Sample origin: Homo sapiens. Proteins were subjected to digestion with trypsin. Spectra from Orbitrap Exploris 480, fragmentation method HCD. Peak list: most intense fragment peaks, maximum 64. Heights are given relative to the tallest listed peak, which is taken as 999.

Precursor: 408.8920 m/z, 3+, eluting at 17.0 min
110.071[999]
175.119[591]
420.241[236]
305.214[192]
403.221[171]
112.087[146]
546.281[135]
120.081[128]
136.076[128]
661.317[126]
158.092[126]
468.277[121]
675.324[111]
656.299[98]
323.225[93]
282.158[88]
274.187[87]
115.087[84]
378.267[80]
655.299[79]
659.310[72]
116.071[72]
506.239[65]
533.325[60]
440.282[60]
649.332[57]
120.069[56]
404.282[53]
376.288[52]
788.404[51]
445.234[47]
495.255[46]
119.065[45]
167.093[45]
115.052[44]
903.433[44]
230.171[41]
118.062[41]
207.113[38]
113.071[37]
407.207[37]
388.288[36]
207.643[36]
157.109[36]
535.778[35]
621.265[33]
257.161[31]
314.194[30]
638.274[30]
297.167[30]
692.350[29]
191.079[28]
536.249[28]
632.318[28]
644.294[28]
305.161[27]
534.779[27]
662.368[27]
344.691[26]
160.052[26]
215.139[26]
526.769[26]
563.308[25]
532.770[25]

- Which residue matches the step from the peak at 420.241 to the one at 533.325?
  The interval measures 113.084 and matches leucine or isoleucine (L/I), residue mass 113.084.

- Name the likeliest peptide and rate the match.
  [TMTpro]-DLETMRR
Probability correct: 99%

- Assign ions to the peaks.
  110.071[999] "?"
175.119[591] "y1+"
420.241[236] "b1+"
305.214[192] "whole tag"
403.221[171] "y6++"
112.087[146] "imm R-NH3"
546.281[135] "y4-NH3+"
120.081[128] "?"
136.076[128] "?"
661.317[126] "?"
158.092[126] "y1-NH3+"
468.277[121] "?"
675.324[111] "y5-NH3+"
656.299[98] "?"
323.225[93] "?"
282.158[88] "y4++"
274.187[87] "?"
115.087[84] "?"
378.267[80] "?"
655.299[79] "?"
659.310[72] "?"
116.071[72] "?"
506.239[65] "?"
533.325[60] "b2+"
440.282[60] "?"
649.332[57] "?"
120.069[56] "?"
404.282[53] "?"
376.288[52] "?"
788.404[51] "y6-NH3+"
445.234[47] "y3-NH3+"
495.255[46] "?"
119.065[45] "?"
167.093[45] "?"
115.052[44] "?"
903.433[44] "?"
230.171[41] "?"
118.062[41] "?"
207.113[38] "?"
113.071[37] "?"
407.207[37] "?"
388.288[36] "?"
207.643[36] "?"
157.109[36] "y1-H2O+"
535.778[35] "?"
621.265[33] "?"
257.161[31] "?"
314.194[30] "y2-NH3+"
638.274[30] "?"
297.167[30] "?"
692.350[29] "y5+"
191.079[28] "?"
536.249[28] "?"
632.318[28] "?"
644.294[28] "?"
305.161[27] "?"
534.779[27] "?"
662.368[27] "b3+"
344.691[26] "?"
160.052[26] "?"
215.139[26] "?"
526.769[26] "?"
563.308[25] "y4+"
532.770[25] "?"

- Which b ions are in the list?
  b1, b2 and b3.

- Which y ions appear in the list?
  y1, y4, y5 and y6.

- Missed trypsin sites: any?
  The enzyme failed to cut after R6, giving a count of 1.

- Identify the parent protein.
  Importin subunit alpha-3 (KPNA4, O00629), residues 21 to 27.